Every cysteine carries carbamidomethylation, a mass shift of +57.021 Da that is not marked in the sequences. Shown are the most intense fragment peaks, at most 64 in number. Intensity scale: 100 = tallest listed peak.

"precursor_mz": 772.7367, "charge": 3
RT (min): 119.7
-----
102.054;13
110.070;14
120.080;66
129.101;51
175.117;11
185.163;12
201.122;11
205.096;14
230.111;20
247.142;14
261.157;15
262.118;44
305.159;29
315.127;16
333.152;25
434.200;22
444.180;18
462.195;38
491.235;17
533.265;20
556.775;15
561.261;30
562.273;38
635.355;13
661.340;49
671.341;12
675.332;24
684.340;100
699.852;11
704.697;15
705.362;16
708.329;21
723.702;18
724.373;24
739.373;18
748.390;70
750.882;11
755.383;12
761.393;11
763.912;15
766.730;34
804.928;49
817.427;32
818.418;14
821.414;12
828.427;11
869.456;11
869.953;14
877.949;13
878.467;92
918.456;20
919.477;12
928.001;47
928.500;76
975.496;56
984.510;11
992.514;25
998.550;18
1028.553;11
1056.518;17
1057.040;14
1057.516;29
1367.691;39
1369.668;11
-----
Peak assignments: 102.054 immonium E | 110.070 immonium H | 120.080 immonium F | 175.117 y1 | 205.096 b2 | 247.142 internal VF | 261.157 internal FI | 262.118 b3 | 305.159 a4 | 315.127 internal GGAE | 333.152 b4 | 434.200 a5 | 444.180 b5-H2O | 462.195 b5 | 491.235 y5 | 533.265 a6 | 556.775 y12++ | 561.261 b6 | 562.273 y6 | 661.340 y7 | 671.341 b13++ | 675.332 y15-H2O++ | 684.340 y15++ | 699.852 b14++ | 704.697 y22+++ | 708.329 b7 | 723.702 y23+++ | 739.373 y16-H2O++ | 748.390 y16++ | 766.730 prec-H2O+++ | 804.928 y17++ | 817.427 y9 | 821.414 b8 | 828.427 b17++ | 869.456 b18-NH3++ | 869.953 y18-NH3++ | 877.949 b18++ | 878.467 y18++ | 919.477 y19-NH3++ | 928.001 y19++ | 928.500 y19++ isotope | 975.496 y11 | 992.514 y20++ | 1028.553 b10-H2O | 1367.691 y15
Proposed peptide: FGGAEVFIKPASHGTGVVAGGAMR - firm
Modified residues: none
Chemical formula: C103H162N30O29S
Calculated monoisotopic mass: 2315.1845 Da
Error: +1.6 ppm
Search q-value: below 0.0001
Order not fixed by the main ion series: P10-S12, G16-V17, G20-M23

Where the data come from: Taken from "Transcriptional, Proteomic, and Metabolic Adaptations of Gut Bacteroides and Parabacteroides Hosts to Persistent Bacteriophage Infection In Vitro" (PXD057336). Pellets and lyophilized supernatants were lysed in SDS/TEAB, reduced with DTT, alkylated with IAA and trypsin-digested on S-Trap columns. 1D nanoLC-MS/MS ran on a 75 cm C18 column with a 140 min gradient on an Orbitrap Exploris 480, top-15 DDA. The sample was digested using trypsin. MS instrument: Orbitrap Exploris 480 | fragmentation: HCD.